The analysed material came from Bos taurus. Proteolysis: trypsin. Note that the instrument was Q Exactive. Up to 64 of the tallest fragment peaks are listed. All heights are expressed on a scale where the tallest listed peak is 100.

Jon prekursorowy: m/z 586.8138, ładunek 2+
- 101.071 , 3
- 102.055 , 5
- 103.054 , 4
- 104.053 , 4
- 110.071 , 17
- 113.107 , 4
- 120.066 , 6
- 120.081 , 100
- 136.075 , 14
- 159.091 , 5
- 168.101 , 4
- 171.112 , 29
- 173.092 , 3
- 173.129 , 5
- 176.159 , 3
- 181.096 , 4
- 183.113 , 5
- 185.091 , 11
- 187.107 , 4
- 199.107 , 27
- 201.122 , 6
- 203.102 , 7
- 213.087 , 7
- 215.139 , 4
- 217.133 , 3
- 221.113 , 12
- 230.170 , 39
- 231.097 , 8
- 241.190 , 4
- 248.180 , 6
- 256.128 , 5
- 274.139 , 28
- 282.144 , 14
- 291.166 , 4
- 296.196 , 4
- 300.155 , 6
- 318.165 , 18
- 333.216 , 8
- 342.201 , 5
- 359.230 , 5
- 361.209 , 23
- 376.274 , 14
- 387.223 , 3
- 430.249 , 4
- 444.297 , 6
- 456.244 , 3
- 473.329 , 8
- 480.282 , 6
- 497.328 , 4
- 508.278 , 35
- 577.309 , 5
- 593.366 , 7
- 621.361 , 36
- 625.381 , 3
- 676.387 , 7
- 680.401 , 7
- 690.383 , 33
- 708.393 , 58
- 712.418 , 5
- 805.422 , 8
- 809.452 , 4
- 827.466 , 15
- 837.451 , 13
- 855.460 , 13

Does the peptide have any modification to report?
Yes, the peptide has a TMT 6/10/11-plex tag on the N-terminus.

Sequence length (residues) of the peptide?
Peptide length = 8 residues.

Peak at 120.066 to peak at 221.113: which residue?
A gap of 101.047 fits threonine (T), residue mass 101.048.

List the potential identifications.
1) (+229.16)-MFLSFPTT (confident)

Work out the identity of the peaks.
102.055	y1-H2O
104.053	immonium M
120.066	y1
120.081	immonium F
171.112	int(PT-CO)
173.129	int(LS-CO)
181.096	int(PT-H2O)
183.113	int(LS-H2O)
199.107	int(PT)
201.122	int(LS)
203.102	y2-H2O
221.113	y2
230.170	intact tag
300.155	y3-H2O
318.165	y3
333.216	a1
361.209	b1
480.282	a2
508.278	b2
593.366	a3
621.361	b3
680.401	a4
690.383	b4-H2O
708.393	b4
827.466	a5
837.451	b5-H2O
855.460	b5